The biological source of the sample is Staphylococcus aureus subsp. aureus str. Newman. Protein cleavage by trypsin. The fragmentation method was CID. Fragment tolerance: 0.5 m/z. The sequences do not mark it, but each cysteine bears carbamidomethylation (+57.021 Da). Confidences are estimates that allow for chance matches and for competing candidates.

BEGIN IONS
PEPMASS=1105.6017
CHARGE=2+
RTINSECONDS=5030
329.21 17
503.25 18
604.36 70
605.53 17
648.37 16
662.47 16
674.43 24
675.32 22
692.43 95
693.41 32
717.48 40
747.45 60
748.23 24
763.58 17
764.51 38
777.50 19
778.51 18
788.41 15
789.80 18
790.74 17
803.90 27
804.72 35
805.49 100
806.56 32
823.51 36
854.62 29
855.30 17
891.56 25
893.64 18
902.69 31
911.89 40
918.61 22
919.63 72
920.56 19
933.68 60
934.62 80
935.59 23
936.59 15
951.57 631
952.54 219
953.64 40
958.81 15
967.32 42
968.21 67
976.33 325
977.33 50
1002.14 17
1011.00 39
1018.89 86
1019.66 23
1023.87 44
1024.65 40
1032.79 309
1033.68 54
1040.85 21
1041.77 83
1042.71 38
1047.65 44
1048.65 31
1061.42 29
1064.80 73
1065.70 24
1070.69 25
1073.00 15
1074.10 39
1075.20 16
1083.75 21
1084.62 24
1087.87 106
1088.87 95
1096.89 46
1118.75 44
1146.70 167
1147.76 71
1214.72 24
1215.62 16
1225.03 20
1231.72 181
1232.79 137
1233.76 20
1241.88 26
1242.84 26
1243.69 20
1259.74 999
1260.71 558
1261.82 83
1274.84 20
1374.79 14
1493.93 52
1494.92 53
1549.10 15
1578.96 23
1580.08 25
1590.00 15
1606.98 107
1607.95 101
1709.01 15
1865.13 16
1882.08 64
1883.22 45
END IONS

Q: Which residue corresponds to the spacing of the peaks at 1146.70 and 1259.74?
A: The step is 113.04; leucine or isoleucine (L/I) has residue mass 113.08 and matches it.

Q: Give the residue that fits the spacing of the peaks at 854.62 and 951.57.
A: The spacing comes out at 96.95. That corresponds to proline (P), residue mass 97.05.

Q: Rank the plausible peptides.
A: RGDYLGGTVQVIPHITNEIK
Match confidence: 99%

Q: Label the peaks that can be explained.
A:
1259.74  b12
951.57  y8
1260.71  b12 isotope
976.33  b18(2+)
1032.79  b19(2+)
952.54  y8 isotope
1231.72  a12
1146.70  b11
1606.98  b15
1607.95  b15 isotope
1018.89  y19-H2O(2+)
934.62  y8-NH3
1064.80  y9
919.63  b9
1147.76  b11 isotope
604.36  y5
1882.08  y17
933.68  y8-H2O
1494.92  b14 isotope
1493.93  b14
1883.22  y17 isotope
1118.75  a11
717.48  y6
854.62  y7
1241.88  b12-H2O
891.56  a9
1065.70  y9 isotope
1578.96  a15
935.59  y8-NH3 isotope
920.56  b9 isotope
329.21  b3
605.53  y5 isotope

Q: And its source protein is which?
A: CTP synthase (pyrG, A6QIX1), residues 104 to 123.